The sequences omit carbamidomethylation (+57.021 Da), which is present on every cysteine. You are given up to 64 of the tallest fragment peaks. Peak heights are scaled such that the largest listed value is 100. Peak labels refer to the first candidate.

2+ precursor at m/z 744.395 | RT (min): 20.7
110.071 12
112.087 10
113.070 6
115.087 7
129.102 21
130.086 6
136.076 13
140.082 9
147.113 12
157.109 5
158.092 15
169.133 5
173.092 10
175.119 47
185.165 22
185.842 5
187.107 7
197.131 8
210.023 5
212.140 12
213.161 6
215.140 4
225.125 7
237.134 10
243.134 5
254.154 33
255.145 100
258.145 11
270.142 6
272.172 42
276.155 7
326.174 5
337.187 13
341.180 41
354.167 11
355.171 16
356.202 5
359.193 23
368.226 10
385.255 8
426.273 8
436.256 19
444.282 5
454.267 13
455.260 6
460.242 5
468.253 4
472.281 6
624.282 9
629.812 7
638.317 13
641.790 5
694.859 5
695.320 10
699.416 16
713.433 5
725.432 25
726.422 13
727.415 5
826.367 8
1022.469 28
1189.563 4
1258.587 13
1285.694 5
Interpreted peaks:
175.119 → y1
624.282 → y6
695.320 → y7
826.367 → y8
1022.469 → y10
638.317 → y12²⁺
694.859 → y13²⁺
213.161 → b2
157.109 → y1-H2O
158.092 → y1-NH3
1258.587 → y12-NH3
629.812 → y12-NH3²⁺
185.165 → a2
112.087 → R-NH3 immonium
Suggested sequence: VIPRPVMAGSSSMR (99%)
Elemental formula: C62H110N20O18S2
Intensity explained: 24%
Bond coverage: 7 of 13
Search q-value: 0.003
From protein: von Willebrand factor A domain-containing protein 5A (Vwa5a, Q99KC8)
Species: Mus musculus
Measured neutral mass: 1486.775 Da
Residues the ladder does not order: P3-R4, P5-V6, G9-M13

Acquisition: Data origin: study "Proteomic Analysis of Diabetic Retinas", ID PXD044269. This one is from Mus musculus. Recorded for this sample: strain: C57BL/6J; material: retina; extract: global proteome (no glycan enrichment). Digestion protease: trypsin. Spectra from LTQ Orbitrap Velos, fragmentation method HCD.